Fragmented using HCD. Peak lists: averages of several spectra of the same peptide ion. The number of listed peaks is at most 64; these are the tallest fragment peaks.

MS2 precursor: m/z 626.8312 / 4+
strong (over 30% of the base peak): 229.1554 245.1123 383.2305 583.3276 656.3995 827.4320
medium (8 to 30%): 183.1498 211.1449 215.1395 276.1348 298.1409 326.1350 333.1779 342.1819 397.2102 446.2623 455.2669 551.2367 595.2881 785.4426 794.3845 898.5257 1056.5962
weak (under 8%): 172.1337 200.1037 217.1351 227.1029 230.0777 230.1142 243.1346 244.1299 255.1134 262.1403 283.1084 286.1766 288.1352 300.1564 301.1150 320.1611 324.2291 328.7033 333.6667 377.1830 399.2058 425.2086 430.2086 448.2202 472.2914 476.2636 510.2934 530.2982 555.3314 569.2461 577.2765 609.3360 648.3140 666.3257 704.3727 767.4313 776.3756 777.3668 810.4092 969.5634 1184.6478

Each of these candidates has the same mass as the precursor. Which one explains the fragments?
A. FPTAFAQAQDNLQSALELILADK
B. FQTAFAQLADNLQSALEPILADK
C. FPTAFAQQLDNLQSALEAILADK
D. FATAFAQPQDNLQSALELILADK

The answer is FQTAFAQLADNLQSALEPILADK, option B. b and y ion matches: 3 for A, 16 for B, 4 for C and 4 for D.

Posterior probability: 0.99
What each peak is:
244.1299 → y2-18
245.1123 → y2-17
262.1403 → y2
276.1348 → b2
300.1564 → internal-LAD
301.1150 → internal-ADN
320.1611 → internal-TAF
324.2291 → internal-PIL
328.7033 → y6^2
333.1779 → y3
377.1830 → b3
430.2086 → b4-18
446.2623 → y4
448.2202 → b4
510.2934 → internal-PILAD
577.2765 → b5-18
595.2881 → b5
648.3140 → b6-18
656.3995 → y6
666.3257 → b6
767.4313 → y7-18
776.3756 → b7-18
777.3668 → b7-18 isotope
785.4426 → y7
794.3845 → b7
898.5257 → y8
969.5634 → y9
1056.5962 → y10
1184.6478 → y11